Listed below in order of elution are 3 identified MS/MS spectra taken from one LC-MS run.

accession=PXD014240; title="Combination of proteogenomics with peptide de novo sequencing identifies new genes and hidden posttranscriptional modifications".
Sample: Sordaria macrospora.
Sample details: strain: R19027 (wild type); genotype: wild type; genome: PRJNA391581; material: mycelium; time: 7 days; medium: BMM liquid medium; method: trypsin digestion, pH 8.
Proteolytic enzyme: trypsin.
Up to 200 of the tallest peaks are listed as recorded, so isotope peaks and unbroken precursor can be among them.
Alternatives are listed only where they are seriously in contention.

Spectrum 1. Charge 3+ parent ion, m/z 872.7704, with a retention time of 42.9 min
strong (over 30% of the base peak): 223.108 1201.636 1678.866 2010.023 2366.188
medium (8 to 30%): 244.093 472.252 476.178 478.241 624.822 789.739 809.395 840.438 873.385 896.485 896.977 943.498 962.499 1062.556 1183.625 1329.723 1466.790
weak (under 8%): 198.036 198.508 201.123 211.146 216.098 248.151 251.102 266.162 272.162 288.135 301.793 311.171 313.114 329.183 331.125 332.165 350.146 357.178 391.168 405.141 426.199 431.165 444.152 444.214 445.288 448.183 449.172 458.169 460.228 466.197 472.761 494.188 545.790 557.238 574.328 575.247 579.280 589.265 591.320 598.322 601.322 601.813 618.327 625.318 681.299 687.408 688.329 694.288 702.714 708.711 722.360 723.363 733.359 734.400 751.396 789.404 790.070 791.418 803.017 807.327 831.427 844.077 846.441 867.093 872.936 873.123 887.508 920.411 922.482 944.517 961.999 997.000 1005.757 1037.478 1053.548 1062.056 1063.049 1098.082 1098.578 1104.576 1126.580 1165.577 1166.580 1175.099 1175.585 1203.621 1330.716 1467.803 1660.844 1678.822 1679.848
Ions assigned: 445.288 y_4, 574.328 y_5, 687.408 y_6, 1104.576 y_10, 1201.636 y_11, 601.322 y_11++, 1329.723 y_12, 1466.790 y_13, 791.418 y_14++, 1678.866 y_15, 896.485 y_16++, 961.999 y_17++, 2010.023 y_18, 1062.056 y_19++, 2366.188 y_22, 789.404 y_22+++, 251.102 b_2, 494.188 b_5, 1183.625 y_11-H2O, 1660.844 y_15-H2O, 831.427 y_15-NH3++, 997.000 y_18-NH3++, 1053.548 y_19-NH3++, 1175.099 y_22-NH3++, 405.141 b_4-H2O, 476.178 b_5-H2O, 589.265 b_6-H2O, 807.327 b_8-H2O, 920.411 b_9-H2O, 223.108 a_2, 867.093 precursor-NH3+++, 201.123 internal IS, 211.146 internal LP, 244.093 internal N[+0.9840]GA, 266.162 internal HK, 272.162 internal AIS, 329.183 internal GAIS, 332.165 internal ISM, 350.146 internal PDH, 357.178 internal N[+0.9840]GAI, 478.241 internal PDHK, 1330.716 y_12 iso1, 1467.803 y_13 iso1
Rank 1: SYN[+0.9840]GAISMLPDHKPC[+57.0215]GTVLEAAKR, 90%
Calculated mass: 2615.2836 Da; Backbone bonds with an ion: 14 of 23; Protein match: Alkaline phosphatase (SMACR_01952, A0A8S8ZLL2)

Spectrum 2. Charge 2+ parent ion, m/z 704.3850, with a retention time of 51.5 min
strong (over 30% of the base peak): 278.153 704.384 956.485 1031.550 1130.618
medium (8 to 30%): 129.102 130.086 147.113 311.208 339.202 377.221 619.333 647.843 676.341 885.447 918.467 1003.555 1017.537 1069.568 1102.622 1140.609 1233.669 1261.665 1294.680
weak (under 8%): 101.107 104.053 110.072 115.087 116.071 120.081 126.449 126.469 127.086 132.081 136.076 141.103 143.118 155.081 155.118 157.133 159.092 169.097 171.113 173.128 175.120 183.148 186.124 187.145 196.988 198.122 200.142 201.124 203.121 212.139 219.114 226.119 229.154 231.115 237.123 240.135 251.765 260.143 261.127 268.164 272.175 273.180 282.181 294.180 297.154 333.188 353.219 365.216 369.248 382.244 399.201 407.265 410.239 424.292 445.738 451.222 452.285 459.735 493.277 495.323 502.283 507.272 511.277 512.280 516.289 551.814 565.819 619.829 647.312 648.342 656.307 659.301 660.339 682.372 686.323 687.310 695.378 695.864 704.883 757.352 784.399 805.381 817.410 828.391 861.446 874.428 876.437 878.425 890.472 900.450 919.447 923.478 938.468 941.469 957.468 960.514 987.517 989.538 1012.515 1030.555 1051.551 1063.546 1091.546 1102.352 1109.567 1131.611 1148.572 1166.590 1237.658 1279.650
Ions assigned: 147.113 y_1, 278.153 y_2, 377.221 y_3, 1109.567 y_10, 200.142 b_2, 1031.550 b_10, 1130.618 b_11, 565.819 b_11++, 1261.665 b_12, 129.102 y_1-H2O, 130.086 y_1-NH3, 260.143 y_2-H2O, 261.127 y_2-NH3, 1091.546 y_10-H2O, 282.181 b_3-NH3, 101.107 a_1, 1003.555 a_10, 1102.622 a_11, 1233.669 a_12, 695.378 precursor-H2O++, 704.384 precursor++, 104.053 Imm-M, 120.081 Imm-F, 704.883 precursor++ iso1
Rank 1: KAVVSVNDAFVMK, 95%
Calculated mass: 1406.7592 Da; Backbone bonds with an ion: 5 of 12; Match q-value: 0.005; Protein match: Thioredoxin domain-containing protein (SMACR_05911, A0A8S9A200)

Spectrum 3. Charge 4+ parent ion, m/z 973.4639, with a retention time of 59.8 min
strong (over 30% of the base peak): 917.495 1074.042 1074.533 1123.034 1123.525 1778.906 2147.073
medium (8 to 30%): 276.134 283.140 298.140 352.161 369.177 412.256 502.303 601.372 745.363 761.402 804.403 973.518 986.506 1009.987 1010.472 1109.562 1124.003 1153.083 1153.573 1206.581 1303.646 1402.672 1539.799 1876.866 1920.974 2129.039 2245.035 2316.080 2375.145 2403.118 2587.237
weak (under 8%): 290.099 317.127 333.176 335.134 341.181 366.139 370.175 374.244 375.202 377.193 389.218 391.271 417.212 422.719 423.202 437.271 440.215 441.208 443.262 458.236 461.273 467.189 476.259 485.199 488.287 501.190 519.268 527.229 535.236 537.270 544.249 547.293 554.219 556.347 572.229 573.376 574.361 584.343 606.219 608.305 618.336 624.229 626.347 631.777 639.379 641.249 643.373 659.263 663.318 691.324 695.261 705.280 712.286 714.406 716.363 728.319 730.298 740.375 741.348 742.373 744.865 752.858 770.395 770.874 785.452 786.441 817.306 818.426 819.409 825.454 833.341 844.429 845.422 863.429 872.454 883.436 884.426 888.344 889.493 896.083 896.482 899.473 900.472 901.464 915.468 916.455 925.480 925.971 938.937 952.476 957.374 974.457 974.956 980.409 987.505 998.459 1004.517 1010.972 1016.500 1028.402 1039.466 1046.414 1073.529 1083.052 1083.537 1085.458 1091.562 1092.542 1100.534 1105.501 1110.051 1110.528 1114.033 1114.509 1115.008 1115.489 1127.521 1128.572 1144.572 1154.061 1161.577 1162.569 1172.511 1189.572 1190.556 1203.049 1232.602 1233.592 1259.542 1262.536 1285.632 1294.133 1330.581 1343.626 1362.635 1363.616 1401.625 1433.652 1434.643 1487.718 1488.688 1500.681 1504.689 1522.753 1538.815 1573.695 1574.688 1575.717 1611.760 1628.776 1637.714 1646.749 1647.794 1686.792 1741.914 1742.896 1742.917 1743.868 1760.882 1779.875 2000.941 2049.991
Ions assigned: 333.176 y_3, 461.273 y_4, 574.361 y_5, 741.348 y_6, 883.436 y_8, 998.459 y_9, 1172.511 y_11, 1259.542 y_12, 1330.581 y_13, 1401.625 y_14, 1500.681 y_15, 1876.866 y_19, 938.937 y_19++, 1009.987 y_21++, 2245.035 y_23, 1123.034 y_23++, 2316.080 y_24, 2403.118 y_25, 374.244 b_3, 502.303 b_4, 601.372 b_5, 761.402 b_6, 818.426 b_7, 917.495 b_8, 1004.517 b_9, 1091.562 b_10, 1206.581 b_11, 1303.646 b_12, 1488.688 b_14, 1575.717 b_15, 1743.868 b_17, 1504.689 b_31++, 443.262 y_4-H2O, 556.347 y_5-H2O, 643.373 y_6-H3PO4, 714.406 y_7-H3PO4, 785.452 y_8-H3PO4, 1161.577 y_12-H3PO4, 1232.602 y_13-H3PO4, 1539.799 y_16-H3PO4, 770.395 y_16-H3PO4++, 1778.906 y_19-H3PO4, 925.480 y_20-H3PO4++, 1920.974 y_21-H3PO4, 2000.941 y_21-H2O, 2049.991 y_22-H3PO4, 2147.073 y_23-H3PO4, 1074.042 y_23-H3PO4++, 1114.033 y_23-H2O++, 1114.509 y_23-NH3++, 1109.562 y_24-H3PO4++, 1153.083 y_25-H3PO4++, 2587.237 y_28-H3PO4, 1294.133 y_28-H3PO4++, 584.343 b_5-NH3, 899.473 b_8-H2O, 900.472 b_8-NH3, 986.506 b_9-H2O, 1073.529 b_10-H2O, 1189.572 b_11-NH3, 1285.632 b_12-H2O, 1628.776 b_16-H2O, 573.376 a_5, 889.493 a_8, 276.134 internal FQ, 283.140 internal PNA, 290.099 internal SSD, 298.140 internal APE, 317.127 internal VC[+57.0215]G, 369.177 internal APEA, 370.175 internal PNAS, 375.202 internal FQV, 377.193 internal PAAH, 389.218 internal IFQ, 441.208 internal PNASA, 476.259 internal PAAHV, 488.287 internal IFQV, 535.236 internal FQVC[+57.0215], 537.270 internal PEAAPA, 987.505 b_9-H2O iso1, 1115.008 y_23-NH3++ iso1
Rank 1: LIFQVC[+57.0215]GVSSDPNASAPEAAPAAHVAASSSDAAS[+79.9663]IKGEK, 85%; other, 15%
Calculated mass: 3889.8194 Da; Backbone bonds with an ion: 27 of 38; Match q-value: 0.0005; Protein match: CRAL-TRIO domain-containing protein (SMACR_05913, A0A8S8ZZF9)